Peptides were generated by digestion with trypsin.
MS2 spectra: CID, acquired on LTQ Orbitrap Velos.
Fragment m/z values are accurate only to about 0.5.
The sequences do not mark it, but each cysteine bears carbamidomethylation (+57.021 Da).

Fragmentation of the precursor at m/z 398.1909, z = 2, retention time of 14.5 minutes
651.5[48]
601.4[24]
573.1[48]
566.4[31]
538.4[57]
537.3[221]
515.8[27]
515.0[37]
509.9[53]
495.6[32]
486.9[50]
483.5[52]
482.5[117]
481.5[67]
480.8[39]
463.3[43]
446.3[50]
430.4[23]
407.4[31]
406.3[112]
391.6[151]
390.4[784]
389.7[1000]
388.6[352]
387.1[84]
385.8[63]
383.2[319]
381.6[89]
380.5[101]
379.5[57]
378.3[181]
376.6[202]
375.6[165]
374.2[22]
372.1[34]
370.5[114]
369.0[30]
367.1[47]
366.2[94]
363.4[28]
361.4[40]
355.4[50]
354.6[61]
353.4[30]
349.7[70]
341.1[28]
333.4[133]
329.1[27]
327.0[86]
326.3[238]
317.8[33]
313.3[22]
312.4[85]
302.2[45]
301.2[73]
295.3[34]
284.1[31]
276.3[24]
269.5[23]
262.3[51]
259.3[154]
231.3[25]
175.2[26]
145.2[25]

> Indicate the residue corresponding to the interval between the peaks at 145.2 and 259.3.
Gap: 114.1 | Match: asparagine (N) | Residue mass: 114.0

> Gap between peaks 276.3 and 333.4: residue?
The spacing of 57.1 matches glycine (G), whose residue mass is 57.0.

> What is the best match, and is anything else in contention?
SGNFGGSR(+14.02) (confident)

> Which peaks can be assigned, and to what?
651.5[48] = y6
601.4[24] = ?
573.1[48] = ?
566.4[31] = ?
538.4[57] = y5 M+1
537.3[221] = y5
515.8[27] = ?
515.0[37] = ?
509.9[53] = ?
495.6[32] = ?
486.9[50] = ?
483.5[52] = ?
482.5[117] = ?
481.5[67] = ?
480.8[39] = ?
463.3[43] = b5
446.3[50] = b5-NH3
430.4[23] = ?
407.4[31] = b4 M+1
406.3[112] = b4
391.6[151] = ?
390.4[784] = y4
389.7[1000] = prec-H2O++
388.6[352] = ?
387.1[84] = ?
385.8[63] = ?
383.2[319] = ?
381.6[89] = ?
380.5[101] = ?
379.5[57] = ?
378.3[181] = a4
376.6[202] = ?
375.6[165] = ?
374.2[22] = ?
372.1[34] = ?
370.5[114] = ?
369.0[30] = ?
367.1[47] = ?
366.2[94] = ?
363.4[28] = ?
361.4[40] = ?
355.4[50] = ?
354.6[61] = ?
353.4[30] = ?
349.7[70] = ?
341.1[28] = ?
333.4[133] = y3
329.1[27] = ?
327.0[86] = ?
326.3[238] = y6++
317.8[33] = ?
313.3[22] = ?
312.4[85] = ?
302.2[45] = ?
301.2[73] = ?
295.3[34] = ?
284.1[31] = ?
276.3[24] = y2
269.5[23] = ?
262.3[51] = ?
259.3[154] = b3
231.3[25] = a3
175.2[26] = ?
145.2[25] = b2

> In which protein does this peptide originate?
Heterogeneous nuclear ribonucleoproteins A2/B1 (HNRNPA2B1, P22626), residues 318 to 325.

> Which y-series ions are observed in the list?
y2, y3, y4, y5 and y6.

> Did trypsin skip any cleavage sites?
None.